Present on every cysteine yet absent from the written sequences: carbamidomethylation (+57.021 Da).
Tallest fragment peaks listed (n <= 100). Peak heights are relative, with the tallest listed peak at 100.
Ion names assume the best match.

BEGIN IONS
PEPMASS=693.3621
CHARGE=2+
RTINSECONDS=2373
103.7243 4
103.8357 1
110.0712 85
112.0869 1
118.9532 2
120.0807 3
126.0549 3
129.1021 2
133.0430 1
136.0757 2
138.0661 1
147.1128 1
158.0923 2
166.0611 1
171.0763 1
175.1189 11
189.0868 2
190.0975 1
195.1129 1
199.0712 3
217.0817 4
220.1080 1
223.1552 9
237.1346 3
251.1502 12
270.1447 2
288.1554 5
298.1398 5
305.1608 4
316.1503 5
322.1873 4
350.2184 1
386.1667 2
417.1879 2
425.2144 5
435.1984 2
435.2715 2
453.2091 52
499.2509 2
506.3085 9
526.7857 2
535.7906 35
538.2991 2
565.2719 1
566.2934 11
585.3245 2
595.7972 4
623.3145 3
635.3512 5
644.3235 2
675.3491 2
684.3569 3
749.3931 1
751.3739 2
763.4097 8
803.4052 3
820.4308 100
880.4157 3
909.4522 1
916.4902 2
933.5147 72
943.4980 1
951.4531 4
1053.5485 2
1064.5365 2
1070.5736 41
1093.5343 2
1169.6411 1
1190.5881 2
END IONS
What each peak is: 110.07 Imm-H, 112.09 Imm-R-NH3, 120.08 Imm-F, 158.09 y1-NH3, 175.12 y1, 189.09 a2, 199.07 b2-H2O, 217.08 b2, 223.16 internal HL-CO, 237.13 internal VH, 251.15 internal HL, 288.16 a3, 298.14 b3-H2O, 305.16 y2-NH3, 316.15 b3, 322.19 y2, 350.22 internal VHL, 386.17 internal GQEA, 425.21 a4, 435.20 b4-H2O, 435.27 y3, 453.21 b4, 506.31 y4, 526.79 y9-H2O(2+), 535.79 y9(2+), 538.30 a5, 566.29 b5, 585.32 y10(2+), 623.31 b6, 635.35 y5, 684.36 p-H2O(2+), 751.37 b7, 763.41 y6, 803.41 y7-NH3, 820.43 y7, 880.42 b8, 916.49 y8-NH3, 933.51 y8, 951.45 b9, 1053.55 y9-NH3, 1064.54 b10, 1070.57 y9, 1169.64 y10
Possible sequences:
  (+27.99)-STVHLGQEAIFR, probability 55%
  S(+27.99)TVHLGQEAIFR, probability 20%
  ST(+27.99)VHLGQEAIFR, probability 15%
Too few site-determining ions to place the modification firmly.
Source protein: Alpha-1B-glycoprotein (A1bg, Q19LI2)
Protein positions: 429-440
Measured neutral mass: 1384.710 Da

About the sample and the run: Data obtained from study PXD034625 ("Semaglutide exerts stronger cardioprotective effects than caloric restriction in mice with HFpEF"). Source organism: Mus musculus. Conditions of this sample: material: blood plasma. enzyme=trypsin. Fragmentation | HCD.